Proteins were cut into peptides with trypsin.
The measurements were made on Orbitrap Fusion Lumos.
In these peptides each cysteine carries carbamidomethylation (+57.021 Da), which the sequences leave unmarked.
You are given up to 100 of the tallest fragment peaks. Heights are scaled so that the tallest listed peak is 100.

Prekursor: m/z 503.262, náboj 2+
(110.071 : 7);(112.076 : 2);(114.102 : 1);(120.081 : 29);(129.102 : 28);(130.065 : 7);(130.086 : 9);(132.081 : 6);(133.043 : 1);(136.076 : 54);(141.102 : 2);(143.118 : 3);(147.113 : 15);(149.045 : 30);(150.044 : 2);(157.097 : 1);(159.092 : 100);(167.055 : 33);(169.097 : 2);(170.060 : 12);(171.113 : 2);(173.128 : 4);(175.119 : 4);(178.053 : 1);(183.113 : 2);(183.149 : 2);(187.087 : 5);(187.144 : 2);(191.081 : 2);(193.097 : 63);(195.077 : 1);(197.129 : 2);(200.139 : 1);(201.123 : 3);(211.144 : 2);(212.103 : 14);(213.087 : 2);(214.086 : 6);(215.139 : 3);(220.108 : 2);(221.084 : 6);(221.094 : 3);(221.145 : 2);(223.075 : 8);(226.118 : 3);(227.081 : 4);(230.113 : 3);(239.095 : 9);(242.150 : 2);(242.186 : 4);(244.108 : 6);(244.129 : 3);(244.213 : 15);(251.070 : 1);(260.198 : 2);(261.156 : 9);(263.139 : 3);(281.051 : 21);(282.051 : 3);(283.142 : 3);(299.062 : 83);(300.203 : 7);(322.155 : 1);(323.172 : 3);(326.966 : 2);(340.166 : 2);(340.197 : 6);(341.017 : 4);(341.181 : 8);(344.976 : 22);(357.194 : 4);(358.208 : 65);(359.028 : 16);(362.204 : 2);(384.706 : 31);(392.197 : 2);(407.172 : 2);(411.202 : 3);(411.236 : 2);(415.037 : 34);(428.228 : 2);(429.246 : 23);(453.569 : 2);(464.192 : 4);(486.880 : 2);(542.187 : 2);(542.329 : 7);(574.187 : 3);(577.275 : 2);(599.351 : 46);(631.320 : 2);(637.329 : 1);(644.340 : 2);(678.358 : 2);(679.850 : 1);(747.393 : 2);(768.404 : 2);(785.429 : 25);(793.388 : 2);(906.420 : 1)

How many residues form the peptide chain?
It contains 9 residues.

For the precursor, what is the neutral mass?
M = (m/z − 1.00728) × 2 = 1004.509 Da.

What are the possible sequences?
1. GYWGLAPNK (very high, 99%)

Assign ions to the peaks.
159.092: imm W, 358.208: y3, 193.097: a2, 136.076: imm Y, 599.351: y6, 384.706: y7-NH3(2+), 129.102: y1-H2O, 785.429: y7, 429.246: y4, 147.113: y1, 212.103: internal PN, 130.086: y1-NH3, 261.156: y2, 341.181: y3-NH3, 542.329: y5, 340.197: y3-H2O, 244.108: internal WG, 464.192: b4, 357.194: internal WGL, 244.129: y2-NH3, 283.142: internal APN, 221.094: b2, 143.118: internal GL-CO, 171.113: internal GL, 169.097: internal AP, 407.172: b3, 428.228: internal WGLA, 242.150: internal GLA, 411.236: y4-H2O, 768.404: y7-NH3, 141.102: internal AP-CO, 577.275: b5